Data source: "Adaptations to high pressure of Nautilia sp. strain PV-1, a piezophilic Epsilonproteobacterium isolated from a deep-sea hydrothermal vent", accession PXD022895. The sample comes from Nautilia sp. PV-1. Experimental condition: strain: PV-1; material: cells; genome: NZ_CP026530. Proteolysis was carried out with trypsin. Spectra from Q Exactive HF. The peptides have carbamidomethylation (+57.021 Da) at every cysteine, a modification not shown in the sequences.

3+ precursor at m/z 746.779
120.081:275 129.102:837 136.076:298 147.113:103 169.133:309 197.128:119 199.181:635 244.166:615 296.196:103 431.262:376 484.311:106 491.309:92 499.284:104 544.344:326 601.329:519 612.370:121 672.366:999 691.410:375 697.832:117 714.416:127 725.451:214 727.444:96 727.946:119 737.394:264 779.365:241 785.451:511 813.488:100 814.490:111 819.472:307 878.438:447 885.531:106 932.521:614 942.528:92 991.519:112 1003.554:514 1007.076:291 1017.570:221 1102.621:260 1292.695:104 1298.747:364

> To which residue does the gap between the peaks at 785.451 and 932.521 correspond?
The gap comes to 147.070. The residue that fits is phenylalanine (F), residue mass 147.068.

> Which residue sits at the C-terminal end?
Lysine (K).

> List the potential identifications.
LIKEQISKPVVAFIAGQTAPK
Est. probability: 0.99

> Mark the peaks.
672.366 = y7; 129.102 = y1-H2O; 199.181 = a2; 244.166 = y2; 932.521 = y9; 601.329 = y6; 1003.554 = y10; 785.451 = y8; 431.262 = VAFI internal; 1298.747 = y13; 169.133 = b3-H2O^2; 120.081 = immonium F; 1102.621 = y11; 725.451 = b6; 612.370 = b5; 197.128 = PV internal; 727.946 = b13^2 M+1; 484.311 = b4; 499.284 = IKEQ internal; 147.113 = y1; 296.196 = PVV internal; 727.444 = b13^2; 942.528 = y18^2

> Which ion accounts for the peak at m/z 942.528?
m/z 942.528 = y18^2; the last 18 residues (EQISKPVVAFIAGQTAPK), charge 2+.

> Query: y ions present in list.
y1, y2, y6, y7, y8, y9, y10, y11, y13 and y18.